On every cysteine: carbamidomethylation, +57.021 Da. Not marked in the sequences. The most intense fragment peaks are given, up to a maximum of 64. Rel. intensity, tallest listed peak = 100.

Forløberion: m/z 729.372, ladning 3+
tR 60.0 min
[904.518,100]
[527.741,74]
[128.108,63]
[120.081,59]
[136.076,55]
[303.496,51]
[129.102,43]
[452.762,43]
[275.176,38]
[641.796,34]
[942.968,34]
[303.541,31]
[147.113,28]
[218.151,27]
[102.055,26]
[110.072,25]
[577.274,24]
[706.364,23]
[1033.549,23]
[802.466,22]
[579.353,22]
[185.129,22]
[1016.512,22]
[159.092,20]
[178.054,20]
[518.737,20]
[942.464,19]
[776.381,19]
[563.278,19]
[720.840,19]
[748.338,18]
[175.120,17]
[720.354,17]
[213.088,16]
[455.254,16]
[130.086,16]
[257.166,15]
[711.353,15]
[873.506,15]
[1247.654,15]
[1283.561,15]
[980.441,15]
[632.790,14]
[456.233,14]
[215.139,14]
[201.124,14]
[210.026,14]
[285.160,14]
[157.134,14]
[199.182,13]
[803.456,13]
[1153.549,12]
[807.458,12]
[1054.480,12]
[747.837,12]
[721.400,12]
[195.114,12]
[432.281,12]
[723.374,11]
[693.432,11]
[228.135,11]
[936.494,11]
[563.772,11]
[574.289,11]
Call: (ac)-LFAHQHYDVEPDIFTLAK (65%)
Precursor neutral mass: 2185.094 Da
Ion assignments:
904.518  y(8)+
527.741  b(8)++
128.108  a(1)+
120.081  imm. F
136.076  imm. Y
129.102  y(1)-H2O+
452.762  y(8)++
275.176  a(2)+
641.796  b(10)++
942.968  y(16)++ M+1
147.113  y(1)+
218.151  y(2)+
102.055  imm. E
110.072  imm. H
577.274  b(9)++
1033.549  y(9)+
579.353  y(5)+
185.129  LA internal
1016.512  y(9)-NH3+
518.737  b(8)-H2O++
942.464  y(16)++
776.381  b(6)+
748.338  b(12)++ M+1
213.088  PD internal
130.086  y(1)-NH3+
1247.654  y(11)+
632.790  b(10)-H2O++
215.139  TL internal
201.124  y(2)-NH3+
285.160  b(2)-H2O+
157.134  LA-CO internal
1153.549  b(9)+
807.458  y(7)+
1054.480  b(8)+
747.837  b(12)++
432.281  y(4)+
723.374  precursor-H2O+++
574.289  PDIFT internal

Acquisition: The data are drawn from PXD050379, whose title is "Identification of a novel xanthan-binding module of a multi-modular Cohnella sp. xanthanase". The sample is from Cohnella sp. Proteolysis: trypsin. Fragmentation: HCD; instrument: Q Exactive HF.